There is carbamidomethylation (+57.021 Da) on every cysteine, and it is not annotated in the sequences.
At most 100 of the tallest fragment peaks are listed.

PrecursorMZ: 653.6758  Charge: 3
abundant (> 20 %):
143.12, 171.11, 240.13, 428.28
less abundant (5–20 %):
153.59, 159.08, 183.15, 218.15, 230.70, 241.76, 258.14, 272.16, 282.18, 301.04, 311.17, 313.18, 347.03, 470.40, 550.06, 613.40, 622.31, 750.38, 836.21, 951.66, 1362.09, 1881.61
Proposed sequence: GISAIENHSNWHGKPLAK 90%
Matched intensity: 64%
Bond coverage: 5 of 17
Protein match: Transketolase (Tktl, A0A0K2GG43)
Annotation:
218.15  y2 +AK
428.28  y4 +PL
613.40  y6 +GK
171.11  b2 +GI
258.14  b3 +S
750.38  y13-H2O++
240.13  b3-H2O
311.17  b4-H2O
143.12  a2
159.08  int SA
282.18  int PLA

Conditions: This sample is of Nitrospira moscoviensis origin. Protein digestion was performed with trypsin. The measurements were made on Q Exactive.